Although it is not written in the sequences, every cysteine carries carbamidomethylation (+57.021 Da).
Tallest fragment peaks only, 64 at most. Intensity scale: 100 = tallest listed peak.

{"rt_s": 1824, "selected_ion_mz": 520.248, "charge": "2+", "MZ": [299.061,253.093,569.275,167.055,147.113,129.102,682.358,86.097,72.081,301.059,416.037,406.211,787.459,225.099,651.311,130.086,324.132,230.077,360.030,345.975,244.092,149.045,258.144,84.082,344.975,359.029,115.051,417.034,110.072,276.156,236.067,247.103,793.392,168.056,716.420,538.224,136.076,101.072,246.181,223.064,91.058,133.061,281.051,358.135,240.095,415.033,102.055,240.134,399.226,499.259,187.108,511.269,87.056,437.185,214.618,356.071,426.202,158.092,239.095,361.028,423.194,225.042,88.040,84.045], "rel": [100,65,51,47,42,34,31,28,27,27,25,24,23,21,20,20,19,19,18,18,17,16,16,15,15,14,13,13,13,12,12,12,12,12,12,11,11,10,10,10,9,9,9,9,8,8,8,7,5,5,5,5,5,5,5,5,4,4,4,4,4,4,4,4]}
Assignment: GGN[Deamidated]QLYCVK
P(correct): 0.95
Share of listed intensity explained: 35%
Backbone bonds with an ion: 7 of 8
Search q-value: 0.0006
Species: Homo sapiens
Order taken from the database: none
Ion assignments: [(72.08, "imm V"), (84.05, "imm Q-NH3"), (84.08, "imm K-NH3"), (86.10, "imm L/I"), (87.06, "a2"), (101.07, "imm Q"), (115.05, "b2"), (129.10, "y1-H2O"), (130.09, "y1-NH3"), (136.08, "imm Y"), (147.11, "y1"), (230.08, "b3"), (246.18, "y2"), (358.14, "b4"), (406.21, "y3"), (437.19, "int. LYC"), (569.28, "y4"), (682.36, "y5"), (793.39, "y6-NH3")]

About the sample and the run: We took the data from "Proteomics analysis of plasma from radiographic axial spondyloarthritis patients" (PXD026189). Species sampled: Homo sapiens. The protease here was trypsin. MS instrument: Q Exactive HF.